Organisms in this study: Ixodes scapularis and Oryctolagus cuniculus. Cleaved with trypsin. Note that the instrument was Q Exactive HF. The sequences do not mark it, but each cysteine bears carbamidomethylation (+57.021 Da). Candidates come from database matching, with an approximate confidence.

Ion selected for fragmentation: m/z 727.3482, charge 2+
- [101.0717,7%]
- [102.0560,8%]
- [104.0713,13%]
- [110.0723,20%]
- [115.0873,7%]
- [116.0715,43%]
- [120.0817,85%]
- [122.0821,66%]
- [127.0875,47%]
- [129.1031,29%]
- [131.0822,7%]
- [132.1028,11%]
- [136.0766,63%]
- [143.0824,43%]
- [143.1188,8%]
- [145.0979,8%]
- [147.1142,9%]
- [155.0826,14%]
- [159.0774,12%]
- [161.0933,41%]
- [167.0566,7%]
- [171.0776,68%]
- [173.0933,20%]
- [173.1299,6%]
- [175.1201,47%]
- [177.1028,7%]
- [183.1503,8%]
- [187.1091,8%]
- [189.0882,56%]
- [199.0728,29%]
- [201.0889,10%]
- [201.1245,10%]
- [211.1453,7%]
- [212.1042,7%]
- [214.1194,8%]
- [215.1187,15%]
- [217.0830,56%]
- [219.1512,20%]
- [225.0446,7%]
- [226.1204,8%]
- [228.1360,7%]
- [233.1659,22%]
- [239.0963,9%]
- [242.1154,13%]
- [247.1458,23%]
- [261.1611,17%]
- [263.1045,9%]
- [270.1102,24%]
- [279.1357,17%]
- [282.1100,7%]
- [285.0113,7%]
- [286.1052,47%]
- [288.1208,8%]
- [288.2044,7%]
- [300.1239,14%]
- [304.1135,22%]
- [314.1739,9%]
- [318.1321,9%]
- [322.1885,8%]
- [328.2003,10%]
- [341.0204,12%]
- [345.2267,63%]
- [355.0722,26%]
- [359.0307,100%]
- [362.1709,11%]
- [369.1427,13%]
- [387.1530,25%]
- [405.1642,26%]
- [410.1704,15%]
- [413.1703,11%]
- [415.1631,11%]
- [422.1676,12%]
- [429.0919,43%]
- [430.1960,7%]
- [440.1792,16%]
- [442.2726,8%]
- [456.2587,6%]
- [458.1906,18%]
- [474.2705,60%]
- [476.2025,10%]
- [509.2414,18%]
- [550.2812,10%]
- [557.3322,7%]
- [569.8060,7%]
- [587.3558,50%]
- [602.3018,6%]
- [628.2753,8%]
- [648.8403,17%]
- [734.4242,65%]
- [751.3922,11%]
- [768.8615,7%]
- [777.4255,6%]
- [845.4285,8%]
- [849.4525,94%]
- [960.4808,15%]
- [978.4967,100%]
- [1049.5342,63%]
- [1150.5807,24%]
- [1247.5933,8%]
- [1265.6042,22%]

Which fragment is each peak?
102.06 [E immonium]; 120.08 [F immonium]; 145.10 [internal TA-CO]; 155.08 [internal TA-H2O]; 161.09 [a2+]; 171.08 [b2-H2O+]; 173.09 [internal TA]; 175.12 [y1+]; 189.09 [b2+]; 199.07 [internal TD-H2O]; 201.09 [internal AE]; 217.08 [internal TD]; 233.17 [internal FI-CO]; 261.16 [internal FI]; 263.10 [internal DF]; 270.11 [internal DTA-H2O]; 286.11 [b3-H2O+]; 288.12 [internal DTA]; 288.20 [y2+]; 304.11 [b3+]; 318.13 [internal TDT]; 328.20 [y3-NH3+]; 345.23 [y3+]; 387.15 [b4-H2O+]; 405.16 [b4+]; 456.26 [y4-H2O+]; 458.19 [b5-H2O+]; 474.27 [y4+]; 476.20 [b5+]; 587.36 [y5+]; 734.42 [y6+]; 849.45 [y7+]; 960.48 [y8-H2O+]; 978.50 [y8+]; 1049.53 [y9+]; 1150.58 [y10+]; 1247.59 [y11-H2O+]; 1265.60 [y11+]

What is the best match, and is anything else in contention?
STDTAEDFIEGLR
Posterior probability: 99%

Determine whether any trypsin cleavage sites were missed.
No.

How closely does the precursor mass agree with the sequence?
The theoretical value, m/z 727.3439, yields a relative error of +5.9 ppm.

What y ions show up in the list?
y1, y2, y3, y4, y5, y6, y7, y8, y9, y10 and y11.